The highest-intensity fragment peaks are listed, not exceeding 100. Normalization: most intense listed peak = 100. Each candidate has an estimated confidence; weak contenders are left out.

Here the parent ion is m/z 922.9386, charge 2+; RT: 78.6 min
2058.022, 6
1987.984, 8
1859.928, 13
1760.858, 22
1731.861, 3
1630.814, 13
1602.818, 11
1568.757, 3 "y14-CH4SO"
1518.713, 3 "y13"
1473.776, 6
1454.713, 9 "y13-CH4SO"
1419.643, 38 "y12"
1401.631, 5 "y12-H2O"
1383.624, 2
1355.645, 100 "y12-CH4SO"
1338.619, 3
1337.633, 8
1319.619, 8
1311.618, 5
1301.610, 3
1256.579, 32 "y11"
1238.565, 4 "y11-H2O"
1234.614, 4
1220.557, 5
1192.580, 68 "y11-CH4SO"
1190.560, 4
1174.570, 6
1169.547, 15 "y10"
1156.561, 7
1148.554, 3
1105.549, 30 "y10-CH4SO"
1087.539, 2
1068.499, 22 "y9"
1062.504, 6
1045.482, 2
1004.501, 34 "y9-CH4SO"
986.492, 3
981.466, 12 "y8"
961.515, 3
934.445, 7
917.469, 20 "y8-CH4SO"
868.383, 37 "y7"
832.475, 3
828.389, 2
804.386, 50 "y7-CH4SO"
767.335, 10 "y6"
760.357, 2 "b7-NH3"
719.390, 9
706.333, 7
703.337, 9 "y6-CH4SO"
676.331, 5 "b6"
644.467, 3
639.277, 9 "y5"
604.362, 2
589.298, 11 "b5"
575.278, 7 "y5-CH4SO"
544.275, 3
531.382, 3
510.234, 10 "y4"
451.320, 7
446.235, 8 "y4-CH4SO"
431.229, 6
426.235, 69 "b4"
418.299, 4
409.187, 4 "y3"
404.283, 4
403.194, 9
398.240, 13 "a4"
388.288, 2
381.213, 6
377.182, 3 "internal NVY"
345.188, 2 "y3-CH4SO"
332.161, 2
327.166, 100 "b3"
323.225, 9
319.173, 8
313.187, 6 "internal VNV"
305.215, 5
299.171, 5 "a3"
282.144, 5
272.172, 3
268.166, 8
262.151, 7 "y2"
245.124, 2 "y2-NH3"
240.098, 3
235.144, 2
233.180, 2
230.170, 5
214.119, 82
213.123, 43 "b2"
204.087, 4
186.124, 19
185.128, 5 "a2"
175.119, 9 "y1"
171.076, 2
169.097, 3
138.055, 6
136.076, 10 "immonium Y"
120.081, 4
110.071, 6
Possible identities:
1. (ac)-AVNVYSTSITQETM(ox)SR, probability 0.99
Formula: C76H125N21O30S | Monoisotopic mass: 1843.8622 Da | Precursor mass error: +0.2 ppm | Bonds covered: 14 of 15 | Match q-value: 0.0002 | Observed mass: 1843.863 Da

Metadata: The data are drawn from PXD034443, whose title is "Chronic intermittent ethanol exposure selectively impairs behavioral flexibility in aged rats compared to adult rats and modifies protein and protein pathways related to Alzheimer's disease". This sample is of Rattus norvegicus origin. Recorded for this sample: material: hippocampus; time: young adult (8 weeks old at start); tmt mix: ethanol gavage and water gavage rats; fraction: 9. Proteolysis: trypsin. MS instrument: Q Exactive HF.